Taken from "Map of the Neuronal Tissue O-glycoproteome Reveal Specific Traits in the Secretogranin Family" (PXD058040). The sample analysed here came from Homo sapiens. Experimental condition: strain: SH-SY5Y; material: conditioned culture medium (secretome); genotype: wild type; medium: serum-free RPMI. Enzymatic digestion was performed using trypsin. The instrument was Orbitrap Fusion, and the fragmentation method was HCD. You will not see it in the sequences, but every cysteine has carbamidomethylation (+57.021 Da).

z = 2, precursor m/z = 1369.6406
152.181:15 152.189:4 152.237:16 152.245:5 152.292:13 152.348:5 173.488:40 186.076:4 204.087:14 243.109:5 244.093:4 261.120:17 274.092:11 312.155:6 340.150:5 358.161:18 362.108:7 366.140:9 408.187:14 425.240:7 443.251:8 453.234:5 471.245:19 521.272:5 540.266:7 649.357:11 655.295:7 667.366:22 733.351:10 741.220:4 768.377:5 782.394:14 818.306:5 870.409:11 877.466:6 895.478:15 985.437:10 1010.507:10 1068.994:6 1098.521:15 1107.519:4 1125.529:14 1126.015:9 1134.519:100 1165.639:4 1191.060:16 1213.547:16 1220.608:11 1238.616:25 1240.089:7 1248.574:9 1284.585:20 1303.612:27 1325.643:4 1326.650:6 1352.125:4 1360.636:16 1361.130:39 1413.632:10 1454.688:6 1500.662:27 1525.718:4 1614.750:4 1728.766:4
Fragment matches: y2 at 261.120, y3 at 408.187, y4 at 521.272, y6 at 733.351, y7 at 870.409, y8 at 985.437, y9 at 1098.521, y10 at 1213.547, y11 at 1284.585, y12 at 1413.632, y13 at 1500.662, y15 at 1728.766, y20(2+) at 1134.519, y21(2+) at 1191.060, y22(2+) at 1248.574, b3 at 358.161, b4 at 471.245, b6 at 667.366, b7 at 782.394, b8 at 895.478, b9 at 1010.507, b10 at 1125.529, b11 at 1238.616, b12 at 1325.643, b13 at 1454.688, b14 at 1525.718, b23(2+) at 1303.612, y2-18 at 243.109, y2-17 at 244.093, y20-17(2+) at 1126.015, b3-18 at 340.150, b4-18 at 453.234, b6-18 at 649.357, b8-18 at 877.466, b10-18 at 1107.519, b11-18 at 1220.608, a4 at 443.251, precursor-18(2+) at 1360.636, precursor-17(2+) at 1361.130, PVD internal at 312.155, DLPV internal at 425.240, PVDLD internal at 540.266, PVDLDD internal at 655.295, b12 13C at 1326.650
Top hit: ELDLPVDLDDISEADLDHPDLFQN (almost certain)
Chemical formula: C119H180N28O46
Monoisotopic mass: 2737.2607 Da
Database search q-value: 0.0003
From protein: Secretogranin-2 (SCG2, P13521)
Protein positions: 384-407
Neutral mass: 2737.267 Da
Cleavage: one end was not made by the enzyme
Order not fixed by the main ion series: E1-L2, P5-V6, P19-D20